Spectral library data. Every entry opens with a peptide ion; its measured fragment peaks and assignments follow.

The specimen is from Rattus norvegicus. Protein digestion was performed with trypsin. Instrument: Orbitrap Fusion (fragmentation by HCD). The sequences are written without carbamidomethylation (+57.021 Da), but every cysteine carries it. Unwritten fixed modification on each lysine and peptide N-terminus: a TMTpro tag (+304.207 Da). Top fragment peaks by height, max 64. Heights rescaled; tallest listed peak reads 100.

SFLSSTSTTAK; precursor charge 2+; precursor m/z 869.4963
173.150	10	?
173.498	21	?
173.502	15	?
175.119	7	?
230.170	89	?
233.180	20	?
248.194	9	?
305.214	56	intact tag
323.225	8	?
348.256	18	?
362.236	9	?
364.251	22	a1
374.236	10	?
388.288	12	?
392.246	86	b1
406.262	9	?
434.257	9	?
451.320	100	y1
511.320	19	a2
521.304	12	b2-18
522.357	52	y2
539.315	62	b2
623.404	42	y3
652.399	58	b3
664.913	8	?
724.452	18	y4
725.455	19	?
739.431	26	b4
774.434	8	?
808.453	9	b5-18
811.484	22	y5
826.462	15	b5
827.464	17	?
851.987	6	?
860.994	19	?
910.502	13	?
912.532	13	y6
927.510	11	b6
928.513	20	?
996.528	7	b7-18
997.536	9	?
999.563	19	y7
1014.542	7	b7
1015.545	15	?
1086.596	25	y8
1087.598	30	a8
1098.581	9	?
1115.591	6	b8
1116.593	12	?
1199.627	12	?
1200.682	13	?
1217.640	15	?
1244.652	7	?
1270.665	10	?
1288.677	15	?
1347.749	10	?
1434.780	13	?
1509.824	18	?
1565.858	10	?
1577.851	19	?
1580.865	15	?
1581.862	19	?
1582.867	27	?
1583.870	93	?
Est. probability: 99%

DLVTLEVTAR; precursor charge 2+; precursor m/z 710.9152
120.081	37	?
136.076	29	?
158.092	13	y1-17
173.499	35	?
175.119	69	y1
201.123	10	?
230.170	63	?
232.177	15	?
233.180	22	?
240.098	19	?
243.134	10	?
246.156	12	y2
303.201	12	?
305.214	57	intact tag
323.225	38	?
330.177	13	y3-17
347.203	10	y3
348.257	18	?
358.219	11	?
376.251	31	?
386.699	20	?
388.288	15	?
404.283	12	?
406.262	13	?
414.761	17	?
418.298	19	?
420.241	56	b1
446.272	52	y4
451.320	78	?
452.283	32	?
505.330	18	a2
508.341	24	?
523.320	14	?
533.325	53	b2
575.314	11	y5
580.363	12	?
595.373	11	?
604.398	16	a3
605.394	51	?
632.394	87	b3
635.383	10	?
675.032	11	?
688.907	10	?
715.431	19	b4-18
733.441	29	b4
789.446	17	y7
795.457	25	?
840.445	11	?
846.525	14	b5
888.515	16	y8
898.504	13	?
923.516	12	?
975.567	30	b6
1001.598	80	y9
1191.668	13	?
1242.677	10	?
1243.674	13	?
1247.693	14	?
1248.691	16	?
1259.697	41	?
1260.696	99	?
1263.707	51	?
1264.709	80	?
1265.714	100	?
Est. probability: 90%

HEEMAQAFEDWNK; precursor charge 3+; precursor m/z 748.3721
120.081	14	immonium F
159.092	19	immonium W
173.500	8	?
191.118	8	internal-AF-28
200.103	9	internal-AQ
219.113	5	internal-AF
221.640	5	b1^2+
230.170	8	?
233.180	3	?
249.123	5	internal-FE-28
272.164	4	?
274.118	5	internal-DW-28
277.118	5	internal-FE
284.103	3	?
286.161	17	b2^2+
302.113	3	internal-DW
305.214	19	intact tag
331.143	3	internal-MAQ
336.685	12	?
341.677	4	b3-18^2+
350.181	6	?
350.682	100	b3^2+
367.711	3	y3-17^2+
388.288	14	?
392.145	6	internal-FED
393.200	3	?
402.205	13	?
407.197	6	b4-18^2+
414.278	6	a1
415.701	4	?
416.203	66	b4^2+
437.724	3	?
442.273	23	b1
442.716	5	b5-18^2+
451.319	35	y1
451.721	52	b5^2+
460.234	27	?
501.753	10	?
506.745	4	b6-18^2+
508.341	4	?
515.250	3	?
515.750	56	b6^2+
528.758	4	?
542.263	4	b7-18^2+
542.756	5	b7-17^2+
548.336	7	y2-17
551.269	27	b7^2+
565.362	41	y2
571.315	15	b2
672.362	4	a3
700.357	27	b3
734.415	3	y3-17
751.441	17	y3
803.403	5	a4
831.398	18	b4
866.467	14	y4
874.439	3	a5
902.434	27	b5
919.460	3	?
977.499	3	y5-18
995.509	7	y5
1030.493	10	b6
1101.529	5	b7
1142.578	3	y6
Est. probability: 99%

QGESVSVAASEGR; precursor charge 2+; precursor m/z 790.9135
173.498	30	?
173.503	10	?
175.119	23	y1
230.170	38	?
232.140	47	y2
233.180	18	?
248.193	10	?
305.214	48	intact tag
322.241	13	?
348.256	33	?
362.235	8	?
388.287	11	?
392.246	10	?
405.278	11	a1
406.262	30	?
419.238	11	?
433.272	33	b1
437.733	11	?
446.739	9	?
448.215	15	y4
451.319	20	?
508.340	15	?
539.778	24	?
552.367	8	?
588.304	14	?
589.327	8	?
590.289	11	y6
619.337	15	b3
673.313	9	?
684.386	9	?
686.343	8	?
692.407	15	?
692.909	24	?
695.371	8	?
705.911	32	?
706.369	19	b4
741.946	14	?
747.436	14	?
748.453	7	?
776.391	16	y8
781.907	20	precursor-18^2+
874.459	11	b6-18
875.457	14	y9
892.467	17	b6
962.488	22	y10
981.499	11	?
991.537	11	b7
1062.574	10	b8
1078.549	19	?
1091.534	8	y11
1148.552	31	y12
1175.602	25	?
1351.650	16	?
1402.666	9	?
1403.661	11	?
1406.681	14	?
1408.673	10	?
1419.680	36	?
1420.680	100	?
1423.692	36	?
1424.694	80	?
1426.698	70	?
1449.674	8	?
1452.695	9	?
Est. probability: 99%

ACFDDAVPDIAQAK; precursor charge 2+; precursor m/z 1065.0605
173.500	18	?
175.119	7	?
179.170	8	?
213.087	18	internal-PD
230.170	45	?
232.176	10	?
233.180	27	?
248.194	5	?
305.214	51	intact tag
326.171	11	internal-PDI
348.256	20	a1
376.251	62	b1
376.287	16	?
388.287	17	?
397.207	10	internal-PDIA
404.282	31	?
423.133	5	internal-CFD
450.317	5	?
451.319	100	y1
508.287	12	a2
517.365	9	?
522.356	65	y2
525.266	12	internal-PDIAQ
536.282	26	b2
538.159	6	internal-CFDD
596.302	7	internal-PDIAQA
609.196	5	?
621.424	17	?
631.409	8	?
633.389	9	y3-17
650.415	29	y3
654.940	7	?
655.355	8	a3
683.349	13	b3
702.445	8	?
721.452	36	y4
746.437	5	?
749.438	12	?
798.377	30	b4
817.452	6	?
834.536	18	y5
835.538	19	y5 13C
841.493	6	?
849.505	12	?
850.004	48	?
886.480	9	?
890.494	8	?
892.499	6	?
913.403	84	b5
956.445	8	a6
957.448	8	a6 13C
984.440	76	b6
1029.595	6	y7-17
1030.593	7	y7-17 13C
1046.615	77	y7
1055.514	14	a7
1078.586	7	?
1083.509	68	b7
1145.685	8	y8
1216.718	7	y9
1295.589	9	b9
1296.590	14	b9 13C
1538.866	8	?
1542.877	5	?
Est. probability: 99%

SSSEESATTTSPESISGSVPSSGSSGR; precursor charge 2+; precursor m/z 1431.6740
144.997	5	?
151.955	4	?
157.166	4	?
158.219	4	?
159.243	4	?
161.552	4	?
173.499	93	?
173.503	8	?
175.119	8	y1
195.626	4	?
201.365	4	?
208.256	5	?
217.078	4	?
226.360	5	?
230.170	9	?
242.464	5	?
294.564	5	?
305.214	13	intact tag
325.721	5	?
338.361	5	?
342.745	5	?
364.252	5	a1
392.246	25	b1
406.204	5	y4
463.226	6	y5
479.277	11	b2
550.258	6	y6
566.311	9	b3
611.355	6	?
667.357	9	a4
674.309	6	?
695.353	15	b4
717.315	15	y8-17
734.342	100	y8
771.089	6	?
778.389	10	?
796.400	11	a5
799.739	5	?
824.395	32	b5
833.408	9	y9
843.993	6	?
883.426	5	a6
911.426	26	b6
920.443	6	y10
977.465	12	y11
982.463	19	b7
1005.600	16	?
1041.647	7	?
1042.651	36	?
1064.495	27	y12
1083.507	11	b8
1139.961	6	?
1166.546	8	b9-18
1177.579	11	y13
1184.555	8	b9
1264.609	9	y14
1267.598	8	b10-18
1354.624	8	b11-18
1413.651	6	?
1422.668	12	precursor-18^2+
1490.704	28	y16
1578.735	8	?
1719.507	6	?
1922.476	5	?
Est. probability: 99%